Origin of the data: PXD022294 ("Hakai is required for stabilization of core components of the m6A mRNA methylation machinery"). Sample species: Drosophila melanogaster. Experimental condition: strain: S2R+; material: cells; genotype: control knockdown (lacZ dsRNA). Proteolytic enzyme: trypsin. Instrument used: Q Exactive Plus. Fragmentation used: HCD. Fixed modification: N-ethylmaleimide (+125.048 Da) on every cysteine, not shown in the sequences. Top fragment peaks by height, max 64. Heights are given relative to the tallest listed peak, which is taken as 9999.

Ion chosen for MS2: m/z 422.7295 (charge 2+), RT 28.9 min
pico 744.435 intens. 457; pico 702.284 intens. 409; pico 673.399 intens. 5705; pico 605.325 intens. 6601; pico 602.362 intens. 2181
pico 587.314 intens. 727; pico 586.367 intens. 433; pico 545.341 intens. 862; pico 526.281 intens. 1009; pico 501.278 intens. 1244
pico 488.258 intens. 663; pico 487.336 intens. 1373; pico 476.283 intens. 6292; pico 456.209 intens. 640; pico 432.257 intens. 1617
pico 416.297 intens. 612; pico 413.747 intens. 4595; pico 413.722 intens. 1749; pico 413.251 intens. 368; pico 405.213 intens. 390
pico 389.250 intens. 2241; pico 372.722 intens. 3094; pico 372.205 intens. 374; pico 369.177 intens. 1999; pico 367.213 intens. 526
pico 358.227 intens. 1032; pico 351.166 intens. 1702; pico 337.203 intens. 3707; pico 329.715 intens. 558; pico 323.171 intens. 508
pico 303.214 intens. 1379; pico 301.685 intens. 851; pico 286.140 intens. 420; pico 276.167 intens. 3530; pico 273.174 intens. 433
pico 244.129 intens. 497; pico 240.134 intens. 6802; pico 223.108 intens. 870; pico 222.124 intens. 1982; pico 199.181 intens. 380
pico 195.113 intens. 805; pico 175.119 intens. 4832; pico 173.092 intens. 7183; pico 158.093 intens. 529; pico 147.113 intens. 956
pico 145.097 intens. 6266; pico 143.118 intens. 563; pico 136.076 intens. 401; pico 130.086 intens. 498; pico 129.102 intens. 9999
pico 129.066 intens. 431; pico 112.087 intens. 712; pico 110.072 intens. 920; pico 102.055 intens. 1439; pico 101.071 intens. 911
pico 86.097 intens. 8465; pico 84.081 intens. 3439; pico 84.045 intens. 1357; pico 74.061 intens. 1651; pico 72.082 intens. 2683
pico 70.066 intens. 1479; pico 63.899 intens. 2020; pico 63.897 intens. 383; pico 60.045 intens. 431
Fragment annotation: 175.119 -> y1, 276.167 -> y2, 389.250 -> y3, 476.283 -> y4, 605.325 -> y5, 367.213 -> y6++, 240.134 -> b2, 369.177 -> b3, 456.209 -> b4, 158.093 -> y1-NH3, 587.314 -> y5-H2O, 222.124 -> b2-H2O, 223.108 -> b2-NH3, 351.166 -> b3-H2O, 84.045 -> a1, 413.722 -> p-H2O++, 60.045 -> S immonium, 74.061 -> T immonium, 84.081 -> K-NH3 immonium, 86.097 -> L/I immonium, 101.071 -> Q immonium, 102.055 -> E immonium, 112.087 -> R-NH3 immonium
Proposed peptide: [-17.0265]-QKESLTR (prob. 0.99)
Mods: cyclisation to pyroglutamate on the N-terminus
Molecular formula: C35H61N11O13
Intensity explained: 46%
Order taken from the database: none